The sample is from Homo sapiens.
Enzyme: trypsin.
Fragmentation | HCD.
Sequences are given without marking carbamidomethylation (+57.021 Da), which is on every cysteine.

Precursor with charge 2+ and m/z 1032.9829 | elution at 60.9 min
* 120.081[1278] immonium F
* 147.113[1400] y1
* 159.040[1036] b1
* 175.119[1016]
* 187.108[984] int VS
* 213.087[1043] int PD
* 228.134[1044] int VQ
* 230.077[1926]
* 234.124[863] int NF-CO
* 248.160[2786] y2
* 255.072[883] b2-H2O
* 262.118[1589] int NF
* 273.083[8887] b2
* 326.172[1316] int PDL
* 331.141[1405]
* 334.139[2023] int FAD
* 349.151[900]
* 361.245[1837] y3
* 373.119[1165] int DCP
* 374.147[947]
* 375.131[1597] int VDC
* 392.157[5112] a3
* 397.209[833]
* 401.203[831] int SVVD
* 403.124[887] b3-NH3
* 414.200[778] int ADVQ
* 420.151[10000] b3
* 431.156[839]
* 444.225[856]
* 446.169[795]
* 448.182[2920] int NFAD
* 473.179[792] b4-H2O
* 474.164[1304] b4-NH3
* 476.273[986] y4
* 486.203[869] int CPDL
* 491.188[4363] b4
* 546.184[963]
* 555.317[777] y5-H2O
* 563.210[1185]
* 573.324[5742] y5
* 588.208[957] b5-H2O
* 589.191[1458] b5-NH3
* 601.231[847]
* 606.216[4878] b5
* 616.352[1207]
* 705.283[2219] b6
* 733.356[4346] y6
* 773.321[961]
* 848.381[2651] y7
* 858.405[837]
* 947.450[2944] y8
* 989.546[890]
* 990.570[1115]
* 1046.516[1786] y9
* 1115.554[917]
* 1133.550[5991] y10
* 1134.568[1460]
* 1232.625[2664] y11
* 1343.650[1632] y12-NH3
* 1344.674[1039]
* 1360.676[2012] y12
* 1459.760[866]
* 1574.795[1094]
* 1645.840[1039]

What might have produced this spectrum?
[+43.0058]-DNFADVQVSVVDCPDLTK
Confidence in the match: confident, 99%

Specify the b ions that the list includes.
b1, b2, b3, b4, b5 and b6.

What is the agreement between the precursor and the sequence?
m/z calculated: 1032.9808. Resulting error: +2.1 ppm.